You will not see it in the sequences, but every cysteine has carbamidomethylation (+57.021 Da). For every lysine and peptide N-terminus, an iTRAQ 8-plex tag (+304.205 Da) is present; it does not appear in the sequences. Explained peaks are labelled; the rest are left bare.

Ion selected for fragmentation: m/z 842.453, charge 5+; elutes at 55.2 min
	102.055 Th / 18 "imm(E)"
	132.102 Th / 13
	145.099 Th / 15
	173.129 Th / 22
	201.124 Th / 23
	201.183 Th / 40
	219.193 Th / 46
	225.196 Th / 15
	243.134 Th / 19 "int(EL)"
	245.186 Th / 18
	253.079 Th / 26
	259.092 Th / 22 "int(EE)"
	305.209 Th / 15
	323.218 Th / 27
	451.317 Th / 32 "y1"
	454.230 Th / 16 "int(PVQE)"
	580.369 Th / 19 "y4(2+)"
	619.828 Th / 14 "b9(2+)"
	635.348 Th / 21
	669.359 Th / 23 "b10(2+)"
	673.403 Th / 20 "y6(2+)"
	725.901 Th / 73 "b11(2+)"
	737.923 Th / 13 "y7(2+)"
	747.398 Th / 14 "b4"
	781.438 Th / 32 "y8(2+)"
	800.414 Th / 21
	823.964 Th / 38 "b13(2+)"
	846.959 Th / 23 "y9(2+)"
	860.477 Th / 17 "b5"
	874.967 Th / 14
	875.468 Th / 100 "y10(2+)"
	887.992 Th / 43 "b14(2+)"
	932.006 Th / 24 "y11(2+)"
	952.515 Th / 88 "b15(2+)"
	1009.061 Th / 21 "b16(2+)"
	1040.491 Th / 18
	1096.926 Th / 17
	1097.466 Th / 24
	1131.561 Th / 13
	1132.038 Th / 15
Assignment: EQGQLPGSHVLPVQELEEALGMSEADFEKK, high, 99%
Elemental formula: C164[13C]21H299N46[15N]3O59S; Bond coverage: 17 of 29; Protein: Rhodanese domain-containing protein (C7M84_003837, A0A3R7PND5); Protein positions: 59-88; Taxon: Penaeus vannamei; Neutral mass: 4207.229 Da

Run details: The sample was taken from Penaeus vannamei. Sample details: material: hepatopancreas; treatment: white spot syndrome virus infection; time: 12 h post infection. Protein digestion was performed with trypsin. Data were collected on Q Exactive HF.